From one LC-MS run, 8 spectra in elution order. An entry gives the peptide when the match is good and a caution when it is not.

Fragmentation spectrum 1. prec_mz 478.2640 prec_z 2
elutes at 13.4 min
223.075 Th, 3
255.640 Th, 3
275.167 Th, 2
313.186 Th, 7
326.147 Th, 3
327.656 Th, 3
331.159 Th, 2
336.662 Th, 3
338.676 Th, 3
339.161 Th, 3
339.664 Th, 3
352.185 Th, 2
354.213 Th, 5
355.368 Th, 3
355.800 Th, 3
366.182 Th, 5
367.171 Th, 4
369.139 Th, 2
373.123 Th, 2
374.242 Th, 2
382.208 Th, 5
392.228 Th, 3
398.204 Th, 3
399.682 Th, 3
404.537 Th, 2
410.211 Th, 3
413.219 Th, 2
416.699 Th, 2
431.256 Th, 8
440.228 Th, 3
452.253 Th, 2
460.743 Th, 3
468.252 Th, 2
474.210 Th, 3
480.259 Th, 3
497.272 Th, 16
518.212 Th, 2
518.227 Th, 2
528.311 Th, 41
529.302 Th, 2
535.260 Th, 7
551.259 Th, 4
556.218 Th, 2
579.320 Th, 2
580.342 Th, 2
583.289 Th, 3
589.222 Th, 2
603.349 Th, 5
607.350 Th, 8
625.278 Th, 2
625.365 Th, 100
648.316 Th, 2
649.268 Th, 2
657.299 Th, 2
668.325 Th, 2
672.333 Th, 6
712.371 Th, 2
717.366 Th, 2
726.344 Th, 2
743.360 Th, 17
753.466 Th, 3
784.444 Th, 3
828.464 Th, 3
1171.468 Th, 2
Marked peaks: {"625.365": "y_6", "528.311": "y_5", "431.256": "y_4", "313.186": "y_6++", "382.208": "internal PGNL", "753.466": "y_7", "339.664": "b_7-H2O++", "374.242": "y_3", "331.159": "b_3"}
Best match: DSKPPGNLK, probability 0.99
Chemical formula: C41H70N12O14
Error: +0.0 ppm
Matched intensity: 48%
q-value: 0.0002
Order not fixed by the main ion series: D1-S2, N7-K9

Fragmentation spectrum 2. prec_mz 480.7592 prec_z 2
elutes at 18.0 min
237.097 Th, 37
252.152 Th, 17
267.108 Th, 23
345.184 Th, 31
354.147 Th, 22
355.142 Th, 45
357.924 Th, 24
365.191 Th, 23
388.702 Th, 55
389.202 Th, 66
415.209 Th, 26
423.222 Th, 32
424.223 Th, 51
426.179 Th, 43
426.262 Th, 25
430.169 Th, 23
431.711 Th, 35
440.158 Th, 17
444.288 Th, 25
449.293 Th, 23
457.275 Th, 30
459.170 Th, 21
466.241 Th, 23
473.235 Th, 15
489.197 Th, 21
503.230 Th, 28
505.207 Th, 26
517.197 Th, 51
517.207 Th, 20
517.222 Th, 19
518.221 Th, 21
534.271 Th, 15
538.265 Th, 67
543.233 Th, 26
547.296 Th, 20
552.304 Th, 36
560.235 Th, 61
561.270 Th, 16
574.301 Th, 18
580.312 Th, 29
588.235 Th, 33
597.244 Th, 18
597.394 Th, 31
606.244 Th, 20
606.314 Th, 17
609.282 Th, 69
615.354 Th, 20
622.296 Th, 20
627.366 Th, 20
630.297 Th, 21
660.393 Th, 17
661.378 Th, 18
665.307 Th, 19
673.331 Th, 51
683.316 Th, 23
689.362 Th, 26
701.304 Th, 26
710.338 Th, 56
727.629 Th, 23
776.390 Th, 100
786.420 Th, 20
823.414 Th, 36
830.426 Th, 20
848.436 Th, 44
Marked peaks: no assignments
Best match: no peptide assigned

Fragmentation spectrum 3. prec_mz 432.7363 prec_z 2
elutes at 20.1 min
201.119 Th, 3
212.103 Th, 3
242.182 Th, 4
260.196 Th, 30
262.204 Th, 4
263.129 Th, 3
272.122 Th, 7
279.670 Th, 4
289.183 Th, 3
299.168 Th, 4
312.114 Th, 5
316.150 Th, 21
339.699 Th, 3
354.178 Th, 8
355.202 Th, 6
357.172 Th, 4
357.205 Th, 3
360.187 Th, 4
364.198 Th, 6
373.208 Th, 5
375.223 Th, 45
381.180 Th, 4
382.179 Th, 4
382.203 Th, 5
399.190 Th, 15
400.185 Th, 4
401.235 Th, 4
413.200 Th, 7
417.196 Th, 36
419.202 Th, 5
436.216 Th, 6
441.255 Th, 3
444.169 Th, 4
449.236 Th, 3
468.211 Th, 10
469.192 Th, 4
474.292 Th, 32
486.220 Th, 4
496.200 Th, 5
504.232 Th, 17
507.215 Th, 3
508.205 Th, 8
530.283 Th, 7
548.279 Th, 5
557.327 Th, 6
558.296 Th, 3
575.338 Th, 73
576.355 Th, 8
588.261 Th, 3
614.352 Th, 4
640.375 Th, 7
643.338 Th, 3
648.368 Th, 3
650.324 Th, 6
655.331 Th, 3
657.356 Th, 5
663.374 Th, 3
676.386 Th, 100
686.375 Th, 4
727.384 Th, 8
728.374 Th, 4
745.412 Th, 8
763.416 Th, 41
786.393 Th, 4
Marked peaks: {"676.386": "y_6", "575.338": "y_5", "375.223": "y_3", "763.416": "y_7", "417.196": "internal TTVD", "474.292": "y_4", "260.196": "y_2", "316.150": "internal TVD", "745.412": "y_7-H2O", "272.122": "b_3-H2O", "557.327": "y_5-H2O", "373.208": "y_7-H2O++"}
Best match: TSTTVDLK, probability 0.99
Chemical formula: C36H65N9O15
Error: -2.3 ppm
Matched intensity: 61%
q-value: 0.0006
Order not fixed by the main ion series: L7-K8

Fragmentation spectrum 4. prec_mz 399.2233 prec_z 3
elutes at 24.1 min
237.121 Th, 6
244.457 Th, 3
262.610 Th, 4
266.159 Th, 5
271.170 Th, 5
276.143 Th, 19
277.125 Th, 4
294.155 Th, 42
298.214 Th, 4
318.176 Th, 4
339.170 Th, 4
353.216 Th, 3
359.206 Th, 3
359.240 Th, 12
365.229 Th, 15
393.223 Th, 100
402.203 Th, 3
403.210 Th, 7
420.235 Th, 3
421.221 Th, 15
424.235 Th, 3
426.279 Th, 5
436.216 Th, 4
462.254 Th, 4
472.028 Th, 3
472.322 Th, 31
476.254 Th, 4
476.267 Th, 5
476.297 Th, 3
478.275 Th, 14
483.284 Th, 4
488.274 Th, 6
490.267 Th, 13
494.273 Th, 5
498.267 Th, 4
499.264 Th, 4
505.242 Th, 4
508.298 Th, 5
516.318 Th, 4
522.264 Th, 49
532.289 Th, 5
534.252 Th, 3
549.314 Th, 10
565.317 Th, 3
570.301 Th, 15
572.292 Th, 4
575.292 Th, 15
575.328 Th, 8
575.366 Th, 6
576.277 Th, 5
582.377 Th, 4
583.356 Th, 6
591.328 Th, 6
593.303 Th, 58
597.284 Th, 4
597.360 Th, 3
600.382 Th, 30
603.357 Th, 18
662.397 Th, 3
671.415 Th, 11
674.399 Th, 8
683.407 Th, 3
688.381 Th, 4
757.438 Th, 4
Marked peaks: no assignments
Best match: unassigned

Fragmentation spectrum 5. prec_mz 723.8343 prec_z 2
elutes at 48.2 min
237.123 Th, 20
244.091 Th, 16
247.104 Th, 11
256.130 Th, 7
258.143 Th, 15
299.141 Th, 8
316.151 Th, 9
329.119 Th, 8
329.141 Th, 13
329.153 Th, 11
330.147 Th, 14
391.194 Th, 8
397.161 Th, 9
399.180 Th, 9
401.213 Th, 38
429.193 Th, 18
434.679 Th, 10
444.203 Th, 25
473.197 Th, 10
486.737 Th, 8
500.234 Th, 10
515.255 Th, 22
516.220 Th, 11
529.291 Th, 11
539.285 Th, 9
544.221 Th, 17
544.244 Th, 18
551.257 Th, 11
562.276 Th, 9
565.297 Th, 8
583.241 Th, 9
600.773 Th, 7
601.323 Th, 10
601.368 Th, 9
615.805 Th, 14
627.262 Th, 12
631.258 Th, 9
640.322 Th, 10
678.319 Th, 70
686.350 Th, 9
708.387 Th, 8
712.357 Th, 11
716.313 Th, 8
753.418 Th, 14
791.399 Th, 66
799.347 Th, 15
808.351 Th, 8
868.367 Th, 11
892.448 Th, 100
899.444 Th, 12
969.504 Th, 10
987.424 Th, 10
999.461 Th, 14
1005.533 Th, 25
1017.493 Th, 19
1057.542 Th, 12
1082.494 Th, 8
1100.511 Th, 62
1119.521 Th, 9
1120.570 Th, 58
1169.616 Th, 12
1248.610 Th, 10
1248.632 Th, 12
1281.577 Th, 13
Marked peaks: no assignments
Best match: no peptide assigned

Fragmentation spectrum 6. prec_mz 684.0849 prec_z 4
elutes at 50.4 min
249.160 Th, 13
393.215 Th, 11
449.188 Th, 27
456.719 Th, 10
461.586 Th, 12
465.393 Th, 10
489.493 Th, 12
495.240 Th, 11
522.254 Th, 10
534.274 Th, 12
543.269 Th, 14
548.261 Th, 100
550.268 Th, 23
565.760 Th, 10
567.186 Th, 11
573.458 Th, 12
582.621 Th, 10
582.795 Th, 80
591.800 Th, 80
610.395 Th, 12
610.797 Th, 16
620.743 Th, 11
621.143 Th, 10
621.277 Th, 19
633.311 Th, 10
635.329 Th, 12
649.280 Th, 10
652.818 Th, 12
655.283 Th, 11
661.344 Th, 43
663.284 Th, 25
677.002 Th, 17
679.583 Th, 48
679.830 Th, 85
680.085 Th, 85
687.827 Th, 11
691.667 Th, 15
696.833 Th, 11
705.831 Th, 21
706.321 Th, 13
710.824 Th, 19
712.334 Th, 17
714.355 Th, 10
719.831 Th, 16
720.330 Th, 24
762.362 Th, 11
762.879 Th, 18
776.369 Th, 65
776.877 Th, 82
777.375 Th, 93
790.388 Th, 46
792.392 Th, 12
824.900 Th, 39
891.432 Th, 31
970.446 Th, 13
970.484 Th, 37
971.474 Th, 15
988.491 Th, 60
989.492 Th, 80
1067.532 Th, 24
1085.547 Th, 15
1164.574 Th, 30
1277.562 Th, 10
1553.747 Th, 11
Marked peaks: {"548.261": "y_4", "777.375": "b_13++ 2nd isotope", "679.830": "precursor-NH3++++", "680.085": "precursor-NH3++++ isotope", "776.877": "b_13++ isotope", "582.795": "y_10-H2O++", "591.800": "y_10++", "776.369": "b_13++", "988.491": "y_8", "679.583": "precursor-H2O++++", "790.388": "y_6", "661.344": "y_5", "824.900": "b_14++", "970.484": "y_8-H2O", "891.432": "y_7", "1164.574": "y_10-H2O", "449.188": "y_3", "663.284": "b_11++", "1067.532": "y_9-H2O", "720.330": "b_12++ isotope", "550.268": "b_14+++", "710.824": "b_12-H2O++", "719.831": "b_12++", "691.667": "b_18+++", "1085.547": "y_9", "971.474": "y_8-NH3", "543.269": "y_9++", "249.160": "a_2", "534.274": "y_9-H2O++", "393.215": "internal PPPT", "582.621": "b_15+++", "522.254": "internal PPPTE"}
Best match: LYGDQC(cam)HHNLSLLPPPTELVC(cam)NR, probability 0.90
Chemical formula: C118H185N35O36S2
Error: -2.1 ppm
Matched intensity: 73%
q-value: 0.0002
Order not fixed by the main ion series: L1-S11, C21-R23

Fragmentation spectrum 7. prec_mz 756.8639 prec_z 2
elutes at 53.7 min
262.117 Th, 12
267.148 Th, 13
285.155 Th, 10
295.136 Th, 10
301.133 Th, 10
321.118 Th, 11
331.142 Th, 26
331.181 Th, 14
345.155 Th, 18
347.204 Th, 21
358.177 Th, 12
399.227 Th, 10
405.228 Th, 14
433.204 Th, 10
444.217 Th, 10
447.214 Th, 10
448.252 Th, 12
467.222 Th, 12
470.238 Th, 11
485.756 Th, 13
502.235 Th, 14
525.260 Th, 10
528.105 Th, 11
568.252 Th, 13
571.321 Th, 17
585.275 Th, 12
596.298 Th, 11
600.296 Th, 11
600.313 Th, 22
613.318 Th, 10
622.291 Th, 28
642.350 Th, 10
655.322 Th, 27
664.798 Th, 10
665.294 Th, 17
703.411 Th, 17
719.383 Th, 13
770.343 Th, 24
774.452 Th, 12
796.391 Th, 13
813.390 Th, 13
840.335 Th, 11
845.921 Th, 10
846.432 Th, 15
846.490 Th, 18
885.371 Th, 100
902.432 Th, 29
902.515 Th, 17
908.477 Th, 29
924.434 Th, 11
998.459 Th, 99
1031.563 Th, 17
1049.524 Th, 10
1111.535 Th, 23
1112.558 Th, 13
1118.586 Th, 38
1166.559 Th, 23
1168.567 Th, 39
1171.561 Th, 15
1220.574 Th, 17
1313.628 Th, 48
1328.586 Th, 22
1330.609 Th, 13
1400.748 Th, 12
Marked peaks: {"885.371": "y_7", "998.459": "y_8", "1168.567": "y_10", "655.322": "y_5", "331.142": "internal IC(cam)G", "770.343": "y_6", "1111.535": "y_9", "1328.586": "y_11", "345.155": "b_3", "405.228": "y_3", "664.798": "y_11++"}
Best match: AIC(cam)GLIDDYSMVR, probability 0.99
Chemical formula: C64H105N17O21S2
Error: +1.3 ppm
Matched intensity: 33%
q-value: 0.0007
Order not fixed by the main ion series: A1-I2, Y9-S10, M11-R13

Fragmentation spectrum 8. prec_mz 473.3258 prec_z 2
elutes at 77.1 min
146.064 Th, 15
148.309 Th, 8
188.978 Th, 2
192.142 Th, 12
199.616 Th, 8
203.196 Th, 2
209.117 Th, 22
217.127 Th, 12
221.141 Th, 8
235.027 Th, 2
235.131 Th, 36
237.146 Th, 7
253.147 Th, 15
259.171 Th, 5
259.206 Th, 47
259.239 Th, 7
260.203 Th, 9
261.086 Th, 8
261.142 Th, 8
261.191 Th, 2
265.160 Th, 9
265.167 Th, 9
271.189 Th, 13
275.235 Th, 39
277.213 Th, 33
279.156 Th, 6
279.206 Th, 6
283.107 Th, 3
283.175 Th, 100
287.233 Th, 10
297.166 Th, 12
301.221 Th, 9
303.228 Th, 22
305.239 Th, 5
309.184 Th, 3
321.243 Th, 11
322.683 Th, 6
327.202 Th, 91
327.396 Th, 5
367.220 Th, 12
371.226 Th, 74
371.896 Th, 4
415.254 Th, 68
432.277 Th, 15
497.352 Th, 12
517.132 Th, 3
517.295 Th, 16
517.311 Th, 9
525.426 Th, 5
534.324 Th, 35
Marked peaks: no assignments
Best match: none found

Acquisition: The sample was taken from Homo sapiens. The sample: strain: FreeStyle 293-F; material: cells; treatment: glucagon (1-29); dose: 1 µM; time: 10 min. Proteolytic enzyme: trypsin.